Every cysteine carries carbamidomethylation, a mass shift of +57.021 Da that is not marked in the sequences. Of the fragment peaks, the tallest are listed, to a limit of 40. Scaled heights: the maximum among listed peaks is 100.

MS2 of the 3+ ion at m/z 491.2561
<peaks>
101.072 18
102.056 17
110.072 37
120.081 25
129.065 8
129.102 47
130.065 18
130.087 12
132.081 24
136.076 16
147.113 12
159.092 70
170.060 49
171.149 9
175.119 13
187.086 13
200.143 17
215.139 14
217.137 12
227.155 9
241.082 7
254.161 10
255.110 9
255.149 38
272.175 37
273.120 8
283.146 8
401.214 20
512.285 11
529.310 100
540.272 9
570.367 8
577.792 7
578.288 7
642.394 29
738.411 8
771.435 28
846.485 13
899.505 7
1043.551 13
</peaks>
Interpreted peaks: 101.072: immonium Q | 102.056: immonium E | 129.102: y1-H2O | 130.087: y1-NH3 | 147.113: y1 | 159.092: immonium W | 254.161: int. PR | 255.110: int. GSQ-H2O | 272.175: a2 | 273.120: int. GSQ | 401.214: a3 | 512.285: y4-NH3 | 529.310: y4 | 577.792: y10-H2O++ | 578.288: y10-NH3++ | 642.394: y5 | 771.435: y6 | 1043.551: y9
Proposed peptide: WLQ[+0.9840]GSQELPREK
Est. probability: 0.95
Other contenders: nothing close
Calculated mass: 1470.7467 Da; Observed mass: 1470.746 Da

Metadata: Species of origin: Homo sapiens. Conditions of this sample: material: PBMC supernatant (secretome). Protease used: trypsin. Fragmentation was carried out by HCD.